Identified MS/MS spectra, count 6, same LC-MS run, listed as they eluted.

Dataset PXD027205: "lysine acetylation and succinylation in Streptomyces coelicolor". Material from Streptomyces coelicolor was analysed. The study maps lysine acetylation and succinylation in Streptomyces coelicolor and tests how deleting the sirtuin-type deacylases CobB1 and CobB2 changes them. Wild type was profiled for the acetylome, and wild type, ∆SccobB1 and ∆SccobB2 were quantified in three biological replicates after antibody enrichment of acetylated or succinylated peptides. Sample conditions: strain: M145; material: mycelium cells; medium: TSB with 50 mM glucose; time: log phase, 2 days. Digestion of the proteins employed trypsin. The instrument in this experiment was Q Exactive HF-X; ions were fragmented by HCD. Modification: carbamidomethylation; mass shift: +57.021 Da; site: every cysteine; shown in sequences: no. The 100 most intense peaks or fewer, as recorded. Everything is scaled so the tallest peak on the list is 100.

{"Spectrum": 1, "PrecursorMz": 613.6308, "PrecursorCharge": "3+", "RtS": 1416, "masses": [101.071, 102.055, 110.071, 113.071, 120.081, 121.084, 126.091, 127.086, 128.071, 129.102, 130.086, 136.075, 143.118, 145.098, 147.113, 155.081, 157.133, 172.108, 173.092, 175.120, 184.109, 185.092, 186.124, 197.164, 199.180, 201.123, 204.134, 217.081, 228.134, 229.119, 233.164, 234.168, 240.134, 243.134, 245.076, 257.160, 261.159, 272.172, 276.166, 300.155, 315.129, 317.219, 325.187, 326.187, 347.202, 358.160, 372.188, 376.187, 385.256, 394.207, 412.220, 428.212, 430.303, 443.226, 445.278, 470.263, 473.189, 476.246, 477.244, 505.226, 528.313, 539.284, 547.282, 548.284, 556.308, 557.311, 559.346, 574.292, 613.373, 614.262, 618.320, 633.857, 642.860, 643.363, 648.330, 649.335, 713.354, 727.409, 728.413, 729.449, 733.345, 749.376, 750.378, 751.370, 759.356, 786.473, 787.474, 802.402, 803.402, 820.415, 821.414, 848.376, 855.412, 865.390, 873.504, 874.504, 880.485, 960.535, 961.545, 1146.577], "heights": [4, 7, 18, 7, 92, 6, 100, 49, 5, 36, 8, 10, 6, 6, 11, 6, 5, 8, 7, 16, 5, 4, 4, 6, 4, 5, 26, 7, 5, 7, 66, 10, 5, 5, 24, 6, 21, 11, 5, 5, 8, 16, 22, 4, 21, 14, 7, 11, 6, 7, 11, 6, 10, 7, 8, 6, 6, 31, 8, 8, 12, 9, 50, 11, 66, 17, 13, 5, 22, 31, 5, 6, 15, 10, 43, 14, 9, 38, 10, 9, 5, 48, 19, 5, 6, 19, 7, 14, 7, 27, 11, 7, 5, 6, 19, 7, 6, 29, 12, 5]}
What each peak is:
ion	m/z
y1	175.12
y2	276.17
y3	347.20
y4	476.25
y5	547.28
y6	648.33
y7	749.38
y8	820.42
b2	261.16
b3	376.19
b4	505.23
b5	618.32
b6	733.35
b7	848.38
y8-H2O	802.40
a2	233.16
internal LDE	358.16
internal DELD	473.19
Imm-E	102.06
Imm-F	120.08
Imm-K(ac)-NH3	126.09
Imm-K(ac)	143.12
Imm-F 13C	121.08
a2 13C	234.17
y5 13C	548.28
y6 13C	649.34
y7 13C	750.38
y8-H2O 13C	803.40
y8 13C	821.41
Proposed peptides:
#1 FLDELDDK(+42.01)ATTAEATR selected as M+1 [99%]
Chemical formula: C78H124N20O31; Residues the ladder does not order: F1-L2

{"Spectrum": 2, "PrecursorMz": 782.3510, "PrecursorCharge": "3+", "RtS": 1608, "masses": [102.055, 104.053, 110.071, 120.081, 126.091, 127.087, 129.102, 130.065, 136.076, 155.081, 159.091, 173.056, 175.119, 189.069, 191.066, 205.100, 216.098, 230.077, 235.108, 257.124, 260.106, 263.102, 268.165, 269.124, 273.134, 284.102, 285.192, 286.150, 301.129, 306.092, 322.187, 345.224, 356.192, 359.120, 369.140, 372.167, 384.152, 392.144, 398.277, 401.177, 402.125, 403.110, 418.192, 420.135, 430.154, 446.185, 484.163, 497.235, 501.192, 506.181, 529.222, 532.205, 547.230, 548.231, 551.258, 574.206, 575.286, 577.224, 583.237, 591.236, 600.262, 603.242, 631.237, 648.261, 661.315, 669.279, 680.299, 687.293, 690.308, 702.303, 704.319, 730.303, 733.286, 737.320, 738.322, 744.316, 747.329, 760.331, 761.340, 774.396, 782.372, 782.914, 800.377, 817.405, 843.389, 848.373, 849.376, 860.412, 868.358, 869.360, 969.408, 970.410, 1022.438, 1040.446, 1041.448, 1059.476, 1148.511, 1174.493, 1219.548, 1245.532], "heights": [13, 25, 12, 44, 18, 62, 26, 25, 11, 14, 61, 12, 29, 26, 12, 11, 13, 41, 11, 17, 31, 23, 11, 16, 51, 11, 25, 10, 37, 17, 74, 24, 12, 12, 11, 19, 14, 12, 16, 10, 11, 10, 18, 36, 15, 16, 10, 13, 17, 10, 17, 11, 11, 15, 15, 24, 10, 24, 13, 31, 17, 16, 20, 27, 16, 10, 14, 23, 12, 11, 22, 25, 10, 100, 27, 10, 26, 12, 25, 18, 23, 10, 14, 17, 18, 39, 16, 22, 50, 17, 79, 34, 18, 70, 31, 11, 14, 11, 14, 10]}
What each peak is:
ion	m/z
y1	175.12
y2	322.19
y4	551.26
y5	680.30
y6	737.32
y7	868.36
y8	969.41
y9	1040.45
b2	189.07
b3	260.11
b4	446.19
b5	547.23
y9-H2O	1022.44
b5-H2O	529.22
a4	418.19
internal END	359.12
Imm-E	102.06
Imm-M	104.05
Imm-F	120.08
Imm-K(ac)-NH3	126.09
Imm-W	159.09
b5 13C	548.23
y6 13C	738.32
y7 13C	869.36
y8 13C	970.41
y9 13C	1041.45
Proposed peptides:
#1 MGAWTGESK(+42.01)TNVATMGENDFR selected as M+1 [99%]
Chemical formula: C98H150N28O35S2; Residues the ladder does not order: M1-G2, G6-V12, N18-D19

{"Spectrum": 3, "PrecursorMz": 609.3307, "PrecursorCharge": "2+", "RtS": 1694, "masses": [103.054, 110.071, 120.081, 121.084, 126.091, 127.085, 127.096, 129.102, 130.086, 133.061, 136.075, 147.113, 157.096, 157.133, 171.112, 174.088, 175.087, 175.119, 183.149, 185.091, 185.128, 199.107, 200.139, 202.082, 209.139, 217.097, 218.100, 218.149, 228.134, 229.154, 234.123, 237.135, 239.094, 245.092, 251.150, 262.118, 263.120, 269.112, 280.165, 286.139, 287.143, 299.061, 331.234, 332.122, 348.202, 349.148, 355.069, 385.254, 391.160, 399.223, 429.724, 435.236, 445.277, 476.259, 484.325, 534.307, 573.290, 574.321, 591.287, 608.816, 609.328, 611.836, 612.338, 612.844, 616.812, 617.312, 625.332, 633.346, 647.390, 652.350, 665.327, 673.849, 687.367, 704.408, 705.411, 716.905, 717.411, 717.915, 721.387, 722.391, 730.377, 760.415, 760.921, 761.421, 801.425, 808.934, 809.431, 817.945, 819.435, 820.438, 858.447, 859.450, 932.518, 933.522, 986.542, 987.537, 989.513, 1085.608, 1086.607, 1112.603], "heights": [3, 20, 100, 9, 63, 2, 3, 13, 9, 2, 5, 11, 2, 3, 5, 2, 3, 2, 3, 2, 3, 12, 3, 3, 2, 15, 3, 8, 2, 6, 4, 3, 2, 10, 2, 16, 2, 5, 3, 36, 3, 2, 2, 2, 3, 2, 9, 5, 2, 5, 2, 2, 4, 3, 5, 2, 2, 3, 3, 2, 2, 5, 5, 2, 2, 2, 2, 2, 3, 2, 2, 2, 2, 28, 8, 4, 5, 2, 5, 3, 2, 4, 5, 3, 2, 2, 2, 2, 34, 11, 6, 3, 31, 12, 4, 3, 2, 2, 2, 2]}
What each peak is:
ion	m/z
y2	229.15
y3	385.25
y4	484.33
y5	647.39
y6	704.41
y7	819.44
y8	932.52
b2	286.14
b3	399.22
y7-H2O	801.43
b2-NH3	269.11
p 2+	609.33
internal GYVR	476.26
Imm-K(ac)-NH3	126.09
Imm-Y	136.08
Imm-K(ac)-NH3 13C	127.10
b2 13C	287.14
y6 13C	705.41
y7 13C	820.44
y8 13C	933.52
Proposed peptides:
#1 DK(+42.01)LDGYVRPL [99%]
Chemical formula: C55H88N14O17; Precursor error: +1.4 ppm; Specificity: one end was not made by the enzyme; Residues the ladder does not order: D1-K2, P9-L10

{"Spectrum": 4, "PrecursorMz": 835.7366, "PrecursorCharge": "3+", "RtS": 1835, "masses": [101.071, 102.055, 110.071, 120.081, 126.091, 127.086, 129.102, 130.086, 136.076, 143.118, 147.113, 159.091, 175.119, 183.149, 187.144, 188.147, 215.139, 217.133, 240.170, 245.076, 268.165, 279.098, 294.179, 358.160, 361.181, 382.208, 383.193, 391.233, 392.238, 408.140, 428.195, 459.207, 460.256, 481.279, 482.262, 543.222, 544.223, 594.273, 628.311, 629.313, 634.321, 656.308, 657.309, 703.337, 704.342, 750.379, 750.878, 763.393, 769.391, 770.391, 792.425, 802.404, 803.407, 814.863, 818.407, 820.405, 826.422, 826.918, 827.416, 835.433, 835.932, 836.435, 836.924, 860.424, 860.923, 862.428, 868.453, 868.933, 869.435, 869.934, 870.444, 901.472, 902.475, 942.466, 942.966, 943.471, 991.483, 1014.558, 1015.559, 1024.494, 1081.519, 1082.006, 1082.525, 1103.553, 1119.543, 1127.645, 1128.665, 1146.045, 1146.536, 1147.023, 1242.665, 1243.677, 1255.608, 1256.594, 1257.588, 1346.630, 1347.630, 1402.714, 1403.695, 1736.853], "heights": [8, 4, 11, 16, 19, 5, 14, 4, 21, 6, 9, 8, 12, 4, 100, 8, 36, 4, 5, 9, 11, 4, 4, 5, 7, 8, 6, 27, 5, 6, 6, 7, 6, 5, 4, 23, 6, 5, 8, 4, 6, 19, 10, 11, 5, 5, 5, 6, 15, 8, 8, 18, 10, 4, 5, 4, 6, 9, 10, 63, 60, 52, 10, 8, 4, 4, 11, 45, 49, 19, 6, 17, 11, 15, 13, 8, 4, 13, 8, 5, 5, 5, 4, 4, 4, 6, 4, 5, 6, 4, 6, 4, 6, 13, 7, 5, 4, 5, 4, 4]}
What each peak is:
ion	m/z
y1	147.11
y2	294.18
y3	391.23
y5	634.32
y7	862.43
y10	1255.61
y10 2+	628.31
y12 2+	763.39
y13 2+	820.41
y14	1736.85
y14 2+	868.93
y15 2+	942.47
y17 2+	1081.52
y18 2+	1146.05
b2	215.14
b4	459.21
y1-H2O	129.10
y1-NH3	130.09
y14-NH3 2+	860.42
a2	187.14
internal ED	245.08
internal DY	279.10
internal LED	358.16
internal EDY	408.14
Imm-Q	101.07
Imm-E	102.06
Imm-H	110.07
Imm-F	120.08
Imm-Y	136.08
a2 13C	188.15
y3 13C	392.24
y14-NH3 2+ 13C	860.92
y14 2+ 13C	869.44
y14 2+ 13C2	869.93
y15 2+ 13C	942.97
y15 2+ 13C2	943.47
y18 2+ 13C	1146.54
Proposed peptides:
#1 TLEDYFPNK(+43.01)VHQQEVNEPFK [90%]
Chemical formula: C113H165N29O36; Precursor error: -3.7 ppm; Residues the ladder does not order: T1-L2, K9-V10, H11-Q13, E14-V15, N16-E17

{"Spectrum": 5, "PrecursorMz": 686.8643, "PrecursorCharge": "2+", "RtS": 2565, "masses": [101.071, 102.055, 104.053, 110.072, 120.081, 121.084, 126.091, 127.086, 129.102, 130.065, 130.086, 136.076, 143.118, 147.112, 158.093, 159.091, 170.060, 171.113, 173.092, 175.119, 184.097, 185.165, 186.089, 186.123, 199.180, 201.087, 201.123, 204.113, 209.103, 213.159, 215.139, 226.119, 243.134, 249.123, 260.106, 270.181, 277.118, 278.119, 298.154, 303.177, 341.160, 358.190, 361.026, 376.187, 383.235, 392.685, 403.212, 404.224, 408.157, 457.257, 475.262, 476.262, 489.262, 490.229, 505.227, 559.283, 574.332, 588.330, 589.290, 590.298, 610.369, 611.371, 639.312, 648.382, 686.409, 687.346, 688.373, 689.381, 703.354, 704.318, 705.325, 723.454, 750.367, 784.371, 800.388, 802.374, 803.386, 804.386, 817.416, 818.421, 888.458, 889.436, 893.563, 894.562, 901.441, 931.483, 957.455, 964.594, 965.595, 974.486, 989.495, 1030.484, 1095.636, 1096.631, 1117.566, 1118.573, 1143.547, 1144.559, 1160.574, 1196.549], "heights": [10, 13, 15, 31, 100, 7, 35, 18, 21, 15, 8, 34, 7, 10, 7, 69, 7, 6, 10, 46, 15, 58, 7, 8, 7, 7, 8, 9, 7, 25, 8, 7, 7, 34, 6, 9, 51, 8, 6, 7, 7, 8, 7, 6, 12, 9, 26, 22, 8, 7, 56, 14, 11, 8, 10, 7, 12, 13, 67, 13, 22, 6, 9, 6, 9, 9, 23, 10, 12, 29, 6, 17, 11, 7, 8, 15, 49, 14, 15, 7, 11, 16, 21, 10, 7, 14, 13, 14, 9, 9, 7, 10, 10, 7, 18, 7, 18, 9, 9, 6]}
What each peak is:
ion	m/z
y1	175.12
y3	403.21
y4	589.29
y5	704.32
y6	803.39
b2	213.16
y1-NH3	158.09
a2	185.17
Imm-M	104.05
Imm-K(ac)-NH3	126.09
Imm-K(ac)	143.12
Imm-W	159.09
y4 13C	590.30
y5 13C	705.33
y6 13C	804.39
Proposed peptides:
#1 LVWK(+42.01)VDWPMR selected as M+1 [99%]
Chemical formula: C66H98N16O14S; Residues the ladder does not order: L1-V2, W3-K4, P8-M9

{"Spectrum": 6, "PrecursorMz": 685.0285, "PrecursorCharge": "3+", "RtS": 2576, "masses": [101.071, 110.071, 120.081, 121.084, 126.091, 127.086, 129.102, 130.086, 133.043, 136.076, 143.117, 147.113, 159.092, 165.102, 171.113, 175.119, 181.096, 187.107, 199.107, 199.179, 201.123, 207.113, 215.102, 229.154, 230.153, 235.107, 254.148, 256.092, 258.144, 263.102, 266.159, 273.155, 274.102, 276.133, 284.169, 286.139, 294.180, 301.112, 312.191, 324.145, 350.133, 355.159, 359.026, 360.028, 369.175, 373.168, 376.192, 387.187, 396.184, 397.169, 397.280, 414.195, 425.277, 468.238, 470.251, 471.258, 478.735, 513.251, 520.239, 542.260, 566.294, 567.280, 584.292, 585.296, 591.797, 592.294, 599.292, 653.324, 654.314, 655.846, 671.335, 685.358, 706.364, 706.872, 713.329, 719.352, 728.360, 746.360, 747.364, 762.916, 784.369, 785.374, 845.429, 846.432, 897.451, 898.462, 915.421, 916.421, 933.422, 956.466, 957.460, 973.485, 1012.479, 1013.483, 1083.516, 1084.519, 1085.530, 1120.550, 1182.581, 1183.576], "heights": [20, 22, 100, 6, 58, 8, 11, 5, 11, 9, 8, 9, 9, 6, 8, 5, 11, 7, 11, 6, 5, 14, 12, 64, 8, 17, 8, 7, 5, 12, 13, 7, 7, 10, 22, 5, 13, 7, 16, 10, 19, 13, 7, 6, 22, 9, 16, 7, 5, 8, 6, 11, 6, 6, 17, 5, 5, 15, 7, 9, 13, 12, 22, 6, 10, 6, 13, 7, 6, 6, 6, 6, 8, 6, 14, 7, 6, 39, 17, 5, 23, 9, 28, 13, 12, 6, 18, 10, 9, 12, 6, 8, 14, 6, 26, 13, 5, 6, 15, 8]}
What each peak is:
ion	m/z
y1	175.12
y4	376.19
y5	513.25
y6	584.29
y7	713.33
y8	784.37
y9	897.45
y10	1012.48
y11	1083.52
y11 2+	542.26
y12	1182.58
y12 2+	591.80
b2	215.10
b4	373.17
b4-H2O	355.16
b5-H2O	468.24
a2	187.11
internal DGT-H2O	256.09
internal DGT	274.10
internal VAD	286.14
internal DGTI	387.19
Imm-H	110.07
Imm-K(ac)-NH3	126.09
Imm-K(ac)	143.12
y6 13C	585.30
y12 2+ 13C	592.29
y8 13C	785.37
y10 13C	1013.48
y11 13C	1084.52
y11 13C2	1085.53
y12 13C	1183.58
Proposed peptides:
#1 VDGTILTK(+42.01)VADLAEAHGSGR selected as M+1 [99%]
Chemical formula: C87H146N26O31; Residues the ladder does not order: V1-D2, G3-T4, I5-K8, G17-G19